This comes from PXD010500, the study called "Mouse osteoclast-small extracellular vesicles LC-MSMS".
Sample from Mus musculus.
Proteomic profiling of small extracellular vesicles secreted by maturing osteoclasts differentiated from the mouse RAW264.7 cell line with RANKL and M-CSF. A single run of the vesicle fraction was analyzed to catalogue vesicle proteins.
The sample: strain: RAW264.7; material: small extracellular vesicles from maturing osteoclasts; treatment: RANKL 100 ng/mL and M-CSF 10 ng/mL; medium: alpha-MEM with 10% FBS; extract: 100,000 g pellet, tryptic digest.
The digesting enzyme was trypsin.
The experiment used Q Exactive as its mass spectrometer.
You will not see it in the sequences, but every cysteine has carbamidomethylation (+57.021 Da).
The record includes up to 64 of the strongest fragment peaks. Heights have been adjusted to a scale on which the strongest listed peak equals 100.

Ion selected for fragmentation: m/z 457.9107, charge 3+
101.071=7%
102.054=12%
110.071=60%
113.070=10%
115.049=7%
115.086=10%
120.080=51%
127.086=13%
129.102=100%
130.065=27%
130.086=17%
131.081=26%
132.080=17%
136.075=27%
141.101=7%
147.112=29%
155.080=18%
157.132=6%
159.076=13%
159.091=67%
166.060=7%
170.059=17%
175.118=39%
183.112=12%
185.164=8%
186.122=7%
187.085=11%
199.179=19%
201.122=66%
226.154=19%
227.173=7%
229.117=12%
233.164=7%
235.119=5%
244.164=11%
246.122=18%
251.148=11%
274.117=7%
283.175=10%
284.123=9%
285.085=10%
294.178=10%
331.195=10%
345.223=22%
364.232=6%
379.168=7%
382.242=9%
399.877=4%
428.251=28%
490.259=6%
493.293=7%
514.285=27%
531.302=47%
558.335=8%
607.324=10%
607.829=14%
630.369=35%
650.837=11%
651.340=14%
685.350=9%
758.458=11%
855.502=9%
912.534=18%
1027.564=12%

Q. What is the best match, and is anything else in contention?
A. ASWDGPKVWGLR (confidence 0.99)

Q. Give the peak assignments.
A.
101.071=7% [n/a]
102.054=12% [n/a]
110.071=60% [n/a]
113.070=10% [n/a]
115.049=7% [n/a]
115.086=10% [n/a]
120.080=51% [n/a]
127.086=13% [n/a]
129.102=100% [n/a]
130.065=27% [n/a]
130.086=17% [n/a]
131.081=26% [a2]
132.080=17% [n/a]
136.075=27% [n/a]
141.101=7% [n/a]
147.112=29% [n/a]
155.080=18% [n/a]
157.132=6% [n/a]
159.076=13% [b2]
159.091=67% [W immonium]
166.060=7% [n/a]
170.059=17% [n/a]
175.118=39% [y1]
183.112=12% [n/a]
185.164=8% [n/a]
186.122=7% [n/a]
187.085=11% [n/a]
199.179=19% [n/a]
201.122=66% [n/a]
226.154=19% [n/a]
227.173=7% [n/a]
229.117=12% [n/a]
233.164=7% [n/a]
235.119=5% [n/a]
244.164=11% [n/a]
246.122=18% [n/a]
251.148=11% [n/a]
274.117=7% [n/a]
283.175=10% [internal GPK]
284.123=9% [n/a]
285.085=10% [n/a]
294.178=10% [n/a]
331.195=10% [n/a]
345.223=22% [y3]
364.232=6% [n/a]
379.168=7% [n/a]
382.242=9% [internal GPKV]
399.877=4% [n/a]
428.251=28% [n/a]
490.259=6% [n/a]
493.293=7% [n/a]
514.285=27% [y9++]
531.302=47% [y4]
558.335=8% [n/a]
607.324=10% [y10++]
607.829=14% [y10++ 13C]
630.369=35% [y5]
650.837=11% [y11++]
651.340=14% [y11++ 13C]
685.350=9% [n/a]
758.458=11% [y6]
855.502=9% [n/a]
912.534=18% [y8]
1027.564=12% [y9]

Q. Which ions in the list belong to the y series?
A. y1, y3, y4, y5, y6, y8, y9, y10 and y11.

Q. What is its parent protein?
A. MLV-related proviral Env polyprotein (P10404), residues 195 to 206; it is shared, with other genes numbering 4.

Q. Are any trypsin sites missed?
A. Cleavage did not occur after K7; the total is 1.

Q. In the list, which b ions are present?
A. b2.